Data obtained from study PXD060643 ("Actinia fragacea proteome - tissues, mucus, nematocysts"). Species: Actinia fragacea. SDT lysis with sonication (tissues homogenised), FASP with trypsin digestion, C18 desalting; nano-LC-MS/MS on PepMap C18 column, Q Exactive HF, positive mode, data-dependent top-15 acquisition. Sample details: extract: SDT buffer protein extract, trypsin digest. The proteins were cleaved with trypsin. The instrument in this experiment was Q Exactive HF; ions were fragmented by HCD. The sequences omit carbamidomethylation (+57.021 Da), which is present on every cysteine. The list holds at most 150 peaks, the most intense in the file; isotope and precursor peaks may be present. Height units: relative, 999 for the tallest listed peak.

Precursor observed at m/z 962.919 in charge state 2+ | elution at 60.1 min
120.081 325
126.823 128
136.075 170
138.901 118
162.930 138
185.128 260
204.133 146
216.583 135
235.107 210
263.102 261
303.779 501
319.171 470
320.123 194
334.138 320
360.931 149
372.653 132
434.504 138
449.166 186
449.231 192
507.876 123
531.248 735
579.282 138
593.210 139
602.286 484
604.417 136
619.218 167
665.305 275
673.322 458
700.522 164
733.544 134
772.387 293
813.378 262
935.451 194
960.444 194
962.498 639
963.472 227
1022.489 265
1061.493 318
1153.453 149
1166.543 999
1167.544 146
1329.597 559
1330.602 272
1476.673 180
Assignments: 1166.543 [y12+], 531.248 [y5+], 1329.597 [y13+], 602.286 [y6+], 319.171 [y3+], 673.322 [y7+], 120.081 [imm F], 334.138 [FGE internal], 772.387 [y8+], 665.305 [y13++], 1330.602 [y13+ isotope], 1022.489 [y10+], 263.102 [b2+], 235.107 [a2+], 935.451 [y9+], 320.123 [b3+], 449.166 [b4+], 1476.673 [y14+], 136.075 [imm Y], 1153.453 [b10+], 1167.544 [y12+ isotope]
Best candidate: DFGEFYGSSYVAAPDGSR (prob. 0.99)
Modifications: none
Formula: C86H117N21O30
Monoisotopic mass: 1923.8275 Da
Explained intensity: 60%
Bonds covered: 12 of 17
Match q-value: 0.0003
Measured neutral mass: 1923.823 Da
Order not fixed by the main ion series: D1-F2, G7-S8, P14-D15, G16-R18